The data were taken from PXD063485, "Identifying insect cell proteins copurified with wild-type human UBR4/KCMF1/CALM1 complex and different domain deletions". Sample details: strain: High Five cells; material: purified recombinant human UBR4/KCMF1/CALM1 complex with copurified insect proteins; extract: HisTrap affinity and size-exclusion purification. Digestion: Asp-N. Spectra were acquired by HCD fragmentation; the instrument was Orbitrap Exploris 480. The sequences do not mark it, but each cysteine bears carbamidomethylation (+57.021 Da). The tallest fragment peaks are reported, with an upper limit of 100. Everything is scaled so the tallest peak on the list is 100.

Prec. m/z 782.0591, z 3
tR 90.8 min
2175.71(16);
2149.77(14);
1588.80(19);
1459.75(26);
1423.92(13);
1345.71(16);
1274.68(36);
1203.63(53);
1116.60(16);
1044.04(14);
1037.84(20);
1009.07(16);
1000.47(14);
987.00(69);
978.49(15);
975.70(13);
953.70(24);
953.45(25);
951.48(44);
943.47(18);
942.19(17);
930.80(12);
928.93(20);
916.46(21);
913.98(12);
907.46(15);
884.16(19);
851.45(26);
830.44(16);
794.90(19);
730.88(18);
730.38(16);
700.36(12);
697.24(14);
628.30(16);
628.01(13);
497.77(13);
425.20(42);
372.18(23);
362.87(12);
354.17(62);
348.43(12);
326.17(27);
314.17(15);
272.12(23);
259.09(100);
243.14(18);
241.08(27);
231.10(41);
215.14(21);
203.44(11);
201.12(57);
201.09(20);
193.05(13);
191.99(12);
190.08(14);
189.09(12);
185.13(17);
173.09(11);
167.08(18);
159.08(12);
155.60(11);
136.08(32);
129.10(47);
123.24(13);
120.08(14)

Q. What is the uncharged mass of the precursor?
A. 2343.155 Da. Working: subtract the proton mass 1.00728 from the m/z, then multiply by 3.

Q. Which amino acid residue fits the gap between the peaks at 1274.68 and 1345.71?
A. The two peaks differ by 71.03; this matches alanine (A), residue mass 71.04.

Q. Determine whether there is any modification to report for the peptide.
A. No modifications to list.

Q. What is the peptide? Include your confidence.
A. EEIAAEIENAASSKARIELENG
Match probability: 0.99

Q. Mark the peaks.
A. internal-AS (159.08), internal-AE-CO (173.09), internal-IA (185.13), y2 (190.08), internal-AE (201.09), internal-EI-CO (215.14), a2 (231.10), b2-H2O (241.08), internal-EI (243.14), b2 (259.09), internal-AAE (272.12), internal-EIA (314.17), b3-H2O (354.17), b3 (372.18), b4-H2O (425.20), y14++ (730.38), y14++ 13C (730.88), y15++ (794.90), y7 (830.44), y16++ (851.45), y17-NH3++ (907.46), y18++ (951.48), y19-NH3++ (978.49), y19++ (987.00), y10 (1116.60), y11 (1203.63), y12 (1274.68), y13 (1345.71), y14 (1459.75), y15 (1588.80)

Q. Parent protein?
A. Ataxin-2-like protein (LOC113495904, A0A7E5VQT9), residues 223 to 244.

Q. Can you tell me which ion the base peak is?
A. Peak m/z 259.09 -> b2: the first 2 residues (EE), charge 1+.

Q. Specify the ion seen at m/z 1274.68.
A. Ion: y12. m/z: 1274.68. Corresponds to the last 12 residues (ASSKARIELENG), charge 1+.